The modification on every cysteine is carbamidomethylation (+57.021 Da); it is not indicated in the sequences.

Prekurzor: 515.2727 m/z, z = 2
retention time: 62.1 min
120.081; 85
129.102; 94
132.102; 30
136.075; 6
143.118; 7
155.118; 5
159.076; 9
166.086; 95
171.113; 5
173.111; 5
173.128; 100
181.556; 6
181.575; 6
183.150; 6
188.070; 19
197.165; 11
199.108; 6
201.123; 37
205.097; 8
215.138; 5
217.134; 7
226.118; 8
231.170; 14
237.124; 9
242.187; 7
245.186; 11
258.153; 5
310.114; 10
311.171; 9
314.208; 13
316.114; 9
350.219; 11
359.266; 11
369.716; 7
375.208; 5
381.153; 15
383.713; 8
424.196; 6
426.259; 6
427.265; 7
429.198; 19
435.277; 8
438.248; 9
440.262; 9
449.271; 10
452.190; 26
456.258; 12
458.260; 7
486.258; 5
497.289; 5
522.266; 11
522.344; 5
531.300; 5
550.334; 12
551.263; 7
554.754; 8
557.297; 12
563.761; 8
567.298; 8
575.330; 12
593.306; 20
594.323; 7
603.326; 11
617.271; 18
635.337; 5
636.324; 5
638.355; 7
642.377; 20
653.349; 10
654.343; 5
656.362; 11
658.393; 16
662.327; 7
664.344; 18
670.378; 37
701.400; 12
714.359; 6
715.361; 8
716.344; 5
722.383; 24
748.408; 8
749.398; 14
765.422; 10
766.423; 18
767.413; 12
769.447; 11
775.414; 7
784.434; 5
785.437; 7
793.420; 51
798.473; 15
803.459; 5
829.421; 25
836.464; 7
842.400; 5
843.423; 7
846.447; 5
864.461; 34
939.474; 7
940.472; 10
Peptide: SILVHGDAAF - 99%
PTMs: none
Elemental formula: C47H72N12O14
Theoretical neutral mass: 1028.5291 Da
Precursor mass error: +1.7 ppm
Explained intensity: 40%
Bonds covered: 7 of 9
From protein: 2-oxoglutarate dehydrogenase-like, mitochondrial (OGDHL, Q9ULD0)
Taxon: Homo sapiens
Precursor neutral mass: 1028.531 Da
Peptide ends: one end was not made by the enzyme
Residues the ladder does not order: S1-I2, G6-D7
Peaks accounted for:
- immonium F, 120.08
- y1+, 166.09
- a2+, 173.13
- b2+, 201.12
- y2+, 237.12
- HGD internal, 310.11
- b3+, 314.21
- LVH internal, 350.22
- HGDA internal, 381.15
- a5+, 522.34
- b5+, 550.33
- y6+, 617.27
- y7+, 716.34
- b7+, 722.38
- a8+, 765.42
- b8-H2O+, 775.41
- b8+, 793.42
- y8+, 829.42
- a9+, 836.46
- b9-H2O+, 846.45
- b9+, 864.46

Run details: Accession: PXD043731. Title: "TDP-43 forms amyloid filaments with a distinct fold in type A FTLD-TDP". The sample analysed here came from Homo sapiens. Peptides were produced with chymotrypsin as the protease. The instrument was Orbitrap Eclipse, and the fragmentation method was HCD.